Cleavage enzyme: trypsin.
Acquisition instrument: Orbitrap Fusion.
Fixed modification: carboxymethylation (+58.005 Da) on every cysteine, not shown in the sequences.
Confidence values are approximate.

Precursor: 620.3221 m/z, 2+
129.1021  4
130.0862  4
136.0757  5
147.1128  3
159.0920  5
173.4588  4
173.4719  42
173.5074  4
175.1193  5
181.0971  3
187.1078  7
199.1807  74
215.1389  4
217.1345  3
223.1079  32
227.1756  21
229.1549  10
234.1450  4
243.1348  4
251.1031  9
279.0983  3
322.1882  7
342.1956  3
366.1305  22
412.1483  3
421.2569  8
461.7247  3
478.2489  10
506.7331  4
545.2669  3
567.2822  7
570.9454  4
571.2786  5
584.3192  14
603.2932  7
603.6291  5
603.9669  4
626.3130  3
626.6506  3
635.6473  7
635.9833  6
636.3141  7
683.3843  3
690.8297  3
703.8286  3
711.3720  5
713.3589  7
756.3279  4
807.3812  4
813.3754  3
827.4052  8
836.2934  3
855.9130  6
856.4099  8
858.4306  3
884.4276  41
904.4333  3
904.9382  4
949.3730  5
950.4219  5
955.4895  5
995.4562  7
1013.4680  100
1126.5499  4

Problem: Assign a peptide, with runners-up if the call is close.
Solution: LIEGNEYVFR - confident, 99%

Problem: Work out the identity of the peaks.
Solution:
- imm(Y), 136.0757
- y1+, 175.1193
- a2+, 199.1807
- int. IE-CO, 215.1389
- b2+, 227.1756
- int. IE, 243.1348
- y2+, 322.1882
- y3+, 421.2569
- y4+, 584.3192
- y5+, 713.3589
- y6+, 827.4052
- y7+, 884.4276
- y8-H2O+, 995.4562
- y8+, 1013.4680
- y9+, 1126.5499